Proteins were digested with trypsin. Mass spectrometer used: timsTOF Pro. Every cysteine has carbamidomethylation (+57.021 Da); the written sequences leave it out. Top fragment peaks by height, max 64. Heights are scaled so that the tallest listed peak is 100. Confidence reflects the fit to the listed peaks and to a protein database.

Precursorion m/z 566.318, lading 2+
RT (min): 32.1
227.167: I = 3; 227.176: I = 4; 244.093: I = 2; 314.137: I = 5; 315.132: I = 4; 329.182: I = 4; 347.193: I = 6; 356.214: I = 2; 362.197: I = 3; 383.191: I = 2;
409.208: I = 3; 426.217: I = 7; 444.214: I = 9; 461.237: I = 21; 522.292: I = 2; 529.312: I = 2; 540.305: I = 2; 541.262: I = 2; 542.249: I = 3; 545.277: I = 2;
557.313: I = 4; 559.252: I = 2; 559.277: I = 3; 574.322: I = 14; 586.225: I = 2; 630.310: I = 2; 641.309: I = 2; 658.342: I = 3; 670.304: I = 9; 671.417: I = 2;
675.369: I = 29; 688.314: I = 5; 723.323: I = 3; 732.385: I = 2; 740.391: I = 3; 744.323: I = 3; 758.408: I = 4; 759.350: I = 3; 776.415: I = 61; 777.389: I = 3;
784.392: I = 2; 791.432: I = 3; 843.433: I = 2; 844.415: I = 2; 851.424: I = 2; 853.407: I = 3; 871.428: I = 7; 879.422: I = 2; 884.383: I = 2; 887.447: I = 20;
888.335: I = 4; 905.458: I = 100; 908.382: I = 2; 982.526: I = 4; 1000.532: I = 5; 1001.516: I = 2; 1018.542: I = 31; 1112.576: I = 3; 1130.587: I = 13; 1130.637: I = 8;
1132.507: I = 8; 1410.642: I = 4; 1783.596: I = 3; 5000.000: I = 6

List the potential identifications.
LLETTINEAK - 0.99

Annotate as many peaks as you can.
b2: 227.176
NE internal: 244.093
NEA internal: 315.132
y3-H2O: 329.182
y3: 347.193
b3: 356.214
y4-NH3: 444.214
y4: 461.237
b5-H2O: 540.305
p-H2O^2: 557.313
y5: 574.322
y6-NH3: 658.342
y6: 675.369
y7-H2O: 758.408
y7: 776.415
y8-H2O: 887.447
y8: 905.458
y9-H2O: 1000.532
y9-NH3: 1001.516
y9: 1018.542

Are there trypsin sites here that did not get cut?
It has none.